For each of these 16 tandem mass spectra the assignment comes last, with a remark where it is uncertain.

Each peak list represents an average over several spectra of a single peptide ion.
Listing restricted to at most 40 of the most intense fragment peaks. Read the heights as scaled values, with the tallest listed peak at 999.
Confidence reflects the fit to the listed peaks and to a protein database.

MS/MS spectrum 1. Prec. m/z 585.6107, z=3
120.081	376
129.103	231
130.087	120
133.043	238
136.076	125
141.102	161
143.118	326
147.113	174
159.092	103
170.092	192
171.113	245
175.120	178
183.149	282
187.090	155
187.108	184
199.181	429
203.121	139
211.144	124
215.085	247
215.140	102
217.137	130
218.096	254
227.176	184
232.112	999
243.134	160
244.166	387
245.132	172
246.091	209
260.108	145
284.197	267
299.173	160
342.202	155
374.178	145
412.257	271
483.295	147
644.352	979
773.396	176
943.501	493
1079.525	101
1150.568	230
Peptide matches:
1. C[Carbamidomethyl]VNMVAD[Methylthio]LWHAPAPK (90%)
Formula: C77H119N21O20S3 | Intensity explained: 28% | Bonds covered: 5 of 14 | Stretches of unproven order: C1-V2, N3-H10, P12-A13
Fragment assignments: 232.11 -> a2+, 244.17 -> y2+, 412.26 -> y4+, 133.04 -> a1+, 129.10 -> y1-H2O+, 147.11 -> y1+, 483.30 -> y5+, 260.11 -> b2+, 130.09 -> y1-NH3+, 159.09 -> imm(W)

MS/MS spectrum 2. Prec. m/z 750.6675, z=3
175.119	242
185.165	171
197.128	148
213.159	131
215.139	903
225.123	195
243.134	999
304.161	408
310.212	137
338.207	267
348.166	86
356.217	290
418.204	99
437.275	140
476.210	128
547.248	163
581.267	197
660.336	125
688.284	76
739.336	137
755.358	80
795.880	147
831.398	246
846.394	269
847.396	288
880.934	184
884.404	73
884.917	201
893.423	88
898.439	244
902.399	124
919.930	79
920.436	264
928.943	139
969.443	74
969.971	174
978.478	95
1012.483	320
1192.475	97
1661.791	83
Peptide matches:
1. ELIVAS[Phospho]SY[Phospho]SKNFGLYNER (20%)
2. ELIVASSY[Phospho]S[Phospho]KNFGLYNER (20%)
3. ELIVASS[Phospho]Y[Phospho]SKNFGLYNER (20%)
4. ELIVAS[Phospho]S[Phospho]YSKNFGLYNER (10%)
The site of the modification is ambiguous.
Fragment assignments (best match): 243.13 -> b2+, 215.14 -> a2+, 304.16 -> y2+, 1012.48 -> y8+, 356.22 -> b3+, 338.21 -> b3-H2O+, 898.44 -> y7+, 175.12 -> y1+, 581.27 -> y4+, 225.12 -> b2-H2O+, 185.17 -> IV-CO internal, 437.28 -> b4-H2O+, 213.16 -> IV internal, 418.20 -> y3+

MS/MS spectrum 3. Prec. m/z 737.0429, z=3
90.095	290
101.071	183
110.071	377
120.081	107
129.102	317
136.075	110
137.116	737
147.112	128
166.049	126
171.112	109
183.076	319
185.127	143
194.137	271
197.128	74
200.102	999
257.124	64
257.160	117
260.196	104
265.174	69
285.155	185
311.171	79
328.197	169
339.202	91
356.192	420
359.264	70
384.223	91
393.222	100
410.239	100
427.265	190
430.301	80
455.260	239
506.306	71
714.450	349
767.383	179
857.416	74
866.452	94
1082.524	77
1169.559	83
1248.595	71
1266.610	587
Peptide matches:
1. AQVAQIAGK[Carbamyl]PSSEVSM[Carbamyl]IHAR[Carbamyl] (60%)
2. AQSASETIREYRSQAEQVR (5%)
More than one sequence is compatible with the scan.
Fragment assignments (best match): 200.10 -> b2+, 356.19 -> K[Carbamyl]PS internal, 110.07 -> imm(H), 183.08 -> b2-NH3+, 101.07 -> imm(Q), 384.22 -> AQIA internal

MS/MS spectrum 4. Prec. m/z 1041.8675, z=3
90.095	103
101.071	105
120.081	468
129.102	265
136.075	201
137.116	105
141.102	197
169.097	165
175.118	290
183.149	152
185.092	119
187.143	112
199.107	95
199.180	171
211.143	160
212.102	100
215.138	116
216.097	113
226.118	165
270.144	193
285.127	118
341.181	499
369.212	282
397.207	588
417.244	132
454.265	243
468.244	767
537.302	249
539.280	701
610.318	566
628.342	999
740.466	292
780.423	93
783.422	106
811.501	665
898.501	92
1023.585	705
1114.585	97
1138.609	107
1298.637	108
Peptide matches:
1. AGDIAAAIGLK[Acetyl]DVTTGDTLC[Carbamidomethyl]DPDAPIILER (60%)
Fragment assignments: 1023.59 -> b11+, 811.50 -> y7+, 397.21 -> DAPI internal, 740.47 -> y6+, 175.12 -> y1+, 417.24 -> y3+, 216.10 -> a3+, 1298.64 -> y11+, 1138.61 -> b12+, 101.07 -> a2+

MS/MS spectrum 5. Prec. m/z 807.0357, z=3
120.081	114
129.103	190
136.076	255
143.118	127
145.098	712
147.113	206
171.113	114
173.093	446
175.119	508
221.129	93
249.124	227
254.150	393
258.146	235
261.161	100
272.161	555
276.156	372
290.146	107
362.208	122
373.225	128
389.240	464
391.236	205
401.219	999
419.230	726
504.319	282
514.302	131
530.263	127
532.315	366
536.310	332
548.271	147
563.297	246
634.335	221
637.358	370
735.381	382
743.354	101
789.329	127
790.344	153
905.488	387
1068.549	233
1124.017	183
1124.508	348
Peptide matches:
1. TASSGDYNKNQYYGITAGPAYR + a sodium ion in place of a proton (+21.982 Da) (site open) (90%)
Fragment assignments: 145.10 -> a2+, 272.16 -> GIT internal, 175.12 -> y1+, 173.09 -> b2+, 254.15 -> GIT-H2O internal, 905.49 -> y9+, 735.38 -> y7+, 1124.51 -> y20++ iso1, 136.08 -> imm(Y), 563.30 -> y5+, 1068.55 -> y10+, 634.34 -> y6+, 1124.02 -> y20++

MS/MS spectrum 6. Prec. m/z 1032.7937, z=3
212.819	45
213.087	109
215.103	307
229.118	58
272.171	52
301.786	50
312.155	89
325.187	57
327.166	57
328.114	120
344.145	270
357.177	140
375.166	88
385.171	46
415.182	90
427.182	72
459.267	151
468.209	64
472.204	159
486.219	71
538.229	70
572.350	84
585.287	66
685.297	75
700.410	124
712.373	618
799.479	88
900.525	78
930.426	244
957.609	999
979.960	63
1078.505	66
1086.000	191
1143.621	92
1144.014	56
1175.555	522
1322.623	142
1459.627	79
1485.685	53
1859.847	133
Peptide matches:
1. GEVVNAAC[Glutathione]AVDAGS[Glutathione]VDQTVQLGQVR (90%)
Formula: C122H202N38O50S3 | Intensity explained: 18% | Bonds covered: 6 of 24 | Stretches of unproven order: G1-V15, D16-Q17, G22-R25
Fragment assignments: 930.43 -> y15-H2O++, 459.27 -> y4+, 1859.85 -> y15-H2O+, 700.41 -> y6+, 1143.62 -> y10+, 799.48 -> y7+, 572.35 -> y5+, 900.53 -> y8+, 979.96 -> y16-H2O++

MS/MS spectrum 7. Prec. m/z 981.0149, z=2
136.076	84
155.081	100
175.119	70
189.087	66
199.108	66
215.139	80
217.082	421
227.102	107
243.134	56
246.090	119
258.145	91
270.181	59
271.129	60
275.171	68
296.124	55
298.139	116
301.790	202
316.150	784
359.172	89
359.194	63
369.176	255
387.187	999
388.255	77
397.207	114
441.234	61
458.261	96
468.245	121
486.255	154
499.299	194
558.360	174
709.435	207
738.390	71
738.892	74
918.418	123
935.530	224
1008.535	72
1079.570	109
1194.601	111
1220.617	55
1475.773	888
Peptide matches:
1. SEVAVPGI[Methyl]DASTFDGIIQK (99%)
Formula: C87H141N21O30 | Intensity explained: 75% | Bonds covered: 10 of 18 | Stretches of unproven order: S1-E2, P6-I8, S11-D14, G15-I16, Q18-K19
Fragment assignments: 387.19 -> b4+, 1475.77 -> y14+, 316.15 -> b3+, 217.08 -> b2+, 369.18 -> b4-H2O+, 558.36 -> y5+, 486.26 -> b5+, 468.25 -> b5-H2O+, 298.14 -> b3-H2O+, 397.21 -> PGI[Methyl]D internal, 1194.60 -> y11+, 1079.57 -> y10+, 155.08 -> PG internal, 458.26 -> a5+, 258.15 -> y2-NH3+, 215.14 -> I[Methyl]D-CO internal, 388.26 -> y3+, 738.89 -> y14++ iso1, 1008.54 -> y9+, 738.39 -> y14++, 275.17 -> y2+, 189.09 -> a2+, 359.19 -> a4+, 270.18 -> VAV internal, 243.13 -> I[Methyl]D internal

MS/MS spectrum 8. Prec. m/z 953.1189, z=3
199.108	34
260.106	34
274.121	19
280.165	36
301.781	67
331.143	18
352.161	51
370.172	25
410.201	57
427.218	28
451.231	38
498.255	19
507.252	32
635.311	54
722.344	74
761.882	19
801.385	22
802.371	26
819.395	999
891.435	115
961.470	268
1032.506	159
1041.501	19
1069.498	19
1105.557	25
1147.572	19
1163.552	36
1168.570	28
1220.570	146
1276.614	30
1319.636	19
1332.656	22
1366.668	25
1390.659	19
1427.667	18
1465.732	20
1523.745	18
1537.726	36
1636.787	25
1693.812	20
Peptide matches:
1. GNPTVEAEVHLEGGF[Deamidated]VGMAAAPSGASTGSR (90%)
Formula: C120H189N35O44S | Intensity explained: 81% | Bonds covered: 13 of 29 | Stretches of unproven order: G1-T4, V5-L11, G24-A25, S26-R30
Fragment assignments: 819.40 -> y9+, 961.47 -> y11+, 1032.51 -> y12+, 1220.57 -> y14+, 722.34 -> y8+, 410.20 -> y9++, 635.31 -> y7+, 352.16 -> b4-H2O+, 451.23 -> b5-H2O+, 1163.55 -> y13+, 260.11 -> GMA internal, 199.11 -> PT internal, 507.25 -> y5+, 1276.61 -> b12+, 427.22 -> PTVE internal, 802.37 -> y9-NH3+, 370.17 -> b4+, 801.39 -> y9-H2O+, 498.26 -> PTVEA internal, 1147.57 -> b11+, 1319.64 -> y15+, 274.12 -> MAA internal, 1390.66 -> b14+, 331.14 -> GMAA internal

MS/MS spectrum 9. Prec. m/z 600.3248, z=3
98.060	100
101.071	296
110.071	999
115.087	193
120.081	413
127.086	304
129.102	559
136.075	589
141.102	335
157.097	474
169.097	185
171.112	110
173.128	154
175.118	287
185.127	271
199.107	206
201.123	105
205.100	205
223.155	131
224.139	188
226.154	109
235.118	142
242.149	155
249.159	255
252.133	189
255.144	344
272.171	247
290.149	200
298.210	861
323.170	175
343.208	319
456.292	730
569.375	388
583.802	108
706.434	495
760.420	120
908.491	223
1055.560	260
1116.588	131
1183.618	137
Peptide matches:
1. APK[Carbamyl]YIQFSDHIIAPR (90%)
2. [Carbamyl]-APKYIQFSDHIIAPR (5%)
The site of the modification is ambiguous.
Formula: C83H127N23O22 | Intensity explained: 68% | Bonds covered: 11 of 14 | Stretches of unproven order: A1-P2, K3-Y4, S8-D9
Fragment assignments (best match): 110.07 -> imm(H), 298.21 -> IIA internal, 456.29 -> y4+, 136.08 -> imm(Y), 706.43 -> y6+, 120.08 -> imm(F), 569.38 -> y5+, 255.14 -> y2-NH3+, 141.10 -> a2+, 343.21 -> y3+, 101.07 -> imm(Q), 175.12 -> y1+, 185.13 -> IA internal, 1055.56 -> y9+, 272.17 -> y2+, 908.49 -> y8+, 252.13 -> b4++, 169.10 -> b2+, 323.17 -> b3-NH3+, 242.15 -> IQ internal, 1183.62 -> y10+, 583.80 -> y10-NH3++

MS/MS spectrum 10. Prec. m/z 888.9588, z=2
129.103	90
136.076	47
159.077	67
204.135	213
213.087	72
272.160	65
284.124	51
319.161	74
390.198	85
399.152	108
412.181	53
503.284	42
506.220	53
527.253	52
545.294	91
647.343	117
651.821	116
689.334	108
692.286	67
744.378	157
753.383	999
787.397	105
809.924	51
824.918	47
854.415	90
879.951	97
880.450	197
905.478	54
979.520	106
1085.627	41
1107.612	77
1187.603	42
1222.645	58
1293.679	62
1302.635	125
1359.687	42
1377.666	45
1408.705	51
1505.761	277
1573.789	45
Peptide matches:
1. TGIPDADKVNIQIADGK, carrying a sodium ion in place of a proton (+21.982 Da) at an undetermined site (99%)
Fragment assignments: 753.38 -> y14++, 1505.76 -> y14+, 204.14 -> y2+, 880.45 -> precursor-NH3++, 744.38 -> y14-H2O++, 647.34 -> y12++, 787.40 -> b15++, 879.95 -> precursor-H2O++, 129.10 -> y1-H2O+, 390.20 -> y4+, 319.16 -> y3+, 213.09 -> PD internal, 159.08 -> b2+, 692.29 -> b7+, 272.16 -> b3+, 1293.68 -> y12+, 1222.65 -> y11+, 809.92 -> y15++, 1408.71 -> y13+, 284.12 -> PDA internal, 1573.79 -> b15+, 503.28 -> y5+, 1085.63 -> y10+

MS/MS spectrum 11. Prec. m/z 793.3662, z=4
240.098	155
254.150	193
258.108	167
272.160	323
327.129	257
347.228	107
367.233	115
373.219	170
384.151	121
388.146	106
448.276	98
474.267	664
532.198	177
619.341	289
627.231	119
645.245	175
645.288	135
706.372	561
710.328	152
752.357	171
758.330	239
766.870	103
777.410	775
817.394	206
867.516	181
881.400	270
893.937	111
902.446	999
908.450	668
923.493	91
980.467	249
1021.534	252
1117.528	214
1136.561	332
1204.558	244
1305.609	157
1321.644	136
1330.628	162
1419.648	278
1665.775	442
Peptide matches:
1. AVLMMFFPQLAM[Oxidation]AAGSS[Phospho]GQDLMASGNTTVK (30%)
2. AVLMM[Oxidation]FFPQLAMAAGSS[Phospho]GQDLMASGNTTVK (20%)
3. AVLM[Oxidation]MFFPQLAMAAGSS[Phospho]GQDLMASGNTTVK (20%)
4. AVLM[Oxidation]MFFPQLAMAAGS[Phospho]SGQDLMASGNTTVK (20%)
The site of the modification is ambiguous.
Fragment assignments (best match): 777.41 -> y8+, 908.45 -> y9+, 706.37 -> y7+, 1665.78 -> b16-NH3+, 1136.56 -> y11+, 619.34 -> y6+, 1021.53 -> y10+, 1321.64 -> y13+, 347.23 -> y3+, 448.28 -> y4+

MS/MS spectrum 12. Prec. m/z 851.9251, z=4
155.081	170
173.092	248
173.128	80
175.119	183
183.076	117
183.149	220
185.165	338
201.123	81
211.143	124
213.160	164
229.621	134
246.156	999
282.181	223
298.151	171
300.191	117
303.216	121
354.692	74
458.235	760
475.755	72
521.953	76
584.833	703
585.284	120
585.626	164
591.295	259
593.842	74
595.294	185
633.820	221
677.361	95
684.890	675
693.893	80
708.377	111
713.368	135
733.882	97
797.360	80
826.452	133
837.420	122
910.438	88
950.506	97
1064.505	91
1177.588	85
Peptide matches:
1. TAEEAIFAAHLAH[Phospho]EALGTNWLKLEIHPDAR (90%)
Formula: C150H231N42O47P | Intensity explained: 41% | Bonds covered: 8 of 29 | Stretches of unproven order: T1-A2, E3-K22, P27-D28
Fragment assignments: 246.16 -> y2+, 458.24 -> y4+, 173.09 -> b2+, 595.29 -> y5+, 175.12 -> y1+, 298.15 -> y5++, 155.08 -> b2-H2O+, 229.62 -> y4++, 837.42 -> y7+, 708.38 -> y6+, 950.51 -> y8+, 354.69 -> y6++, 475.76 -> y8++

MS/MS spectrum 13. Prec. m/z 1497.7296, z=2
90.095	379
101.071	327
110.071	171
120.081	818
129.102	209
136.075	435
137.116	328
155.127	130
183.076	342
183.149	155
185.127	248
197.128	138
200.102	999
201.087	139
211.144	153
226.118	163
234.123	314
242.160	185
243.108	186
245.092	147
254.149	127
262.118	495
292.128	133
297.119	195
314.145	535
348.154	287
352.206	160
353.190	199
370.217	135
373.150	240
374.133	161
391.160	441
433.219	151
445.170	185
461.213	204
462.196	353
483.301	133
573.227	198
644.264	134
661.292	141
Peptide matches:
1. AQNFEAVAQ[Deamidated]YQ[Deamidated]FDFGLRPSLAYLQSK[Deamidated] (20%)
2. AQNFEAVAQYQ[Deamidated]FDFGLRPSLAYLQ[Deamidated]SK[Deamidated] (20%)
3. AQNFEAVAQ[Deamidated]YQFDFGLRPSLAYLQ[Deamidated]SK[Deamidated] (20%)
The site of the modification is ambiguous.
Fragment assignments (best match): 200.10 -> b2+, 120.08 -> imm(F), 314.15 -> b3+, 391.16 -> NFE internal, 136.08 -> imm(Y), 462.20 -> NFEA internal, 183.08 -> b2-NH3+, 101.07 -> imm(Q), 348.15 -> FEA internal, 373.15 -> NFE-H2O internal, 461.21 -> b4+, 573.23 -> b5-NH3+, 297.12 -> b3-NH3+, 433.22 -> a4+, 661.29 -> b6+, 644.26 -> b6-NH3+

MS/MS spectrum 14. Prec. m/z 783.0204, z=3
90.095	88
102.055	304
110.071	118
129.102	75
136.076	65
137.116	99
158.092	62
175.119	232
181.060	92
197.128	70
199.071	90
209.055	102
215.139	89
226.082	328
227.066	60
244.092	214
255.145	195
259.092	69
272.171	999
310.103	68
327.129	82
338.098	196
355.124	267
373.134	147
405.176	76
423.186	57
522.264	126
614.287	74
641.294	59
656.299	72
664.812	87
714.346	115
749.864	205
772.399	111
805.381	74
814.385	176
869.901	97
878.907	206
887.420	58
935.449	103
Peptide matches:
1. ENELEEAVMS[Carbamidomethyl]DRDTGAAAEPR (90%)
Formula: C93H151N29O40S | Intensity explained: 55% | Bonds covered: 7 of 20 | Stretches of unproven order: E1-N2, L4-D11, T14-E19
Fragment assignments: 272.17 -> y2+, 226.08 -> b2-H2O+, 102.06 -> a1+, 355.12 -> b3-H2O+, 175.12 -> y1+, 244.09 -> b2+, 255.15 -> y2-NH3+, 373.13 -> b3+, 522.26 -> y10++, 772.40 -> y8+, 259.09 -> EE internal, 158.09 -> y1-NH3+, 227.07 -> b2-NH3+, 887.42 -> y9+

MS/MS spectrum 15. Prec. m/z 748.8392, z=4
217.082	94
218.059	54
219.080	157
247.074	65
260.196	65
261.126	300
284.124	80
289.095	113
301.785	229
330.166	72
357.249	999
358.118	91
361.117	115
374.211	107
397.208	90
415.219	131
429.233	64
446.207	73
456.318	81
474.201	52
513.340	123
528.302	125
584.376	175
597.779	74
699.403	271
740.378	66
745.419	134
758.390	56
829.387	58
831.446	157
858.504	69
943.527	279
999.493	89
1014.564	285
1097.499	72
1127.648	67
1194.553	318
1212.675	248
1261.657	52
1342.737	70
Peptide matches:
1. SEIT[Phospho]ESNGSSSMASVCGASLALMDAGVPIK (15%)
2. SEITESNGSSSMAS[Phospho]VCGASLALMDAGVPIK (15%)
3. SEITESNGSSS[Phospho]MASVCGASLALMDAGVPIK (15%)
4. SEITES[Phospho]NGSSSMASVCGASLALMDAGVPIK (15%)
The site of the modification is ambiguous.
Fragment assignments (best match): 357.25 -> y3+, 1014.56 -> y10+, 943.53 -> y9+, 699.40 -> y7+, 584.38 -> y6+, 219.08 -> SM internal, 513.34 -> y5+, 217.08 -> b2+, 456.32 -> y4+, 330.17 -> b3+, 1342.74 -> y14+, 1127.65 -> y11+, 260.20 -> y2+, 247.07 -> MD internal

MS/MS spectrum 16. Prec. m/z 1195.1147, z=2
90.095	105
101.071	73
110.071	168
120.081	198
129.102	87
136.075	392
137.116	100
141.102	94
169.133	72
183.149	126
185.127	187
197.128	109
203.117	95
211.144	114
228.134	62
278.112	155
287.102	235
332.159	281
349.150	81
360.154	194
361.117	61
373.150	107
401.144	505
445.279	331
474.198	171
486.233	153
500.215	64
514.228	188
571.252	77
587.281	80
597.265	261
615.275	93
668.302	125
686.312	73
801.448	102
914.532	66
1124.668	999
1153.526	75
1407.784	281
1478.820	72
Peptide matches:
1. M[Carbamidomethyl]FENITAAPADPILGLADLFR[Carbamidomethyl] (35%)
2. TTGVISSNTVTRPAARATANTGDK (15%)
3. [Carbamidomethyl]-MFENITAAPADPILGLADLFR[Carbamidomethyl] (10%)
4. MFE[Carbamidomethyl]NITAAPADPILGLADLFR[Carbamidomethyl] (5%)
Fragment assignments (best match): 120.08 -> imm(F)

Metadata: Sample organism: Escherichia coli. Peptide fragmentation: HCD.